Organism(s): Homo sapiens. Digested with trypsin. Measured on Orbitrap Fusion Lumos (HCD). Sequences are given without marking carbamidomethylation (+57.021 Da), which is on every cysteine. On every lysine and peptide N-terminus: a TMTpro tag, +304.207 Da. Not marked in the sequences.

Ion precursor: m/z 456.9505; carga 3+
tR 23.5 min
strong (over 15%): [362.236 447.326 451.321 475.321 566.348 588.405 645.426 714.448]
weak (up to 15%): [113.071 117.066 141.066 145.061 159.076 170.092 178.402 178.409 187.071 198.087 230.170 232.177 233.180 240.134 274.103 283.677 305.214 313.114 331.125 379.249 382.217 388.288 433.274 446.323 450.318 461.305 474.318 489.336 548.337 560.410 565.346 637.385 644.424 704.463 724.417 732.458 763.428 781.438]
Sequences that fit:
#1 GLLGSADK (99%)
PTMs: only the fixed ones | Monoisotopic mass: 1367.8270 Da | Precursor error: +2.0 ppm | Explained intensity: 87% | Backbone bonds with an ion: 7 of 7 | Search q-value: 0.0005 | Protein match: FAST kinase domain-containing protein 4 (TBRG4, Q969Z0) | Protein's organism: Homo sapiens | Order taken from the database: none
Fragment matches: 117.066 is internal-GS-CO | 141.066 is internal-SA-H2O | 145.061 is internal-GS | 159.076 is internal-SA | 187.071 is internal-AD | 274.103 is internal-SAD | 283.677 is y2++ | 305.214 is cleaved tag | 331.125 is internal-GSAD | 362.236 is b1 | 382.217 is y5-H2O++ | 447.326 is a2 | 451.321 is y1 | 475.321 is b2 | 548.337 is y2-H2O | 560.410 is a3 | 566.348 is y2 | 588.405 is b3 | 637.385 is y3 | 645.426 is b4 | 704.463 is a5 | 714.448 is b5-H2O | 724.417 is y4 | 732.458 is b5 | 763.428 is y5-H2O | 781.438 is y5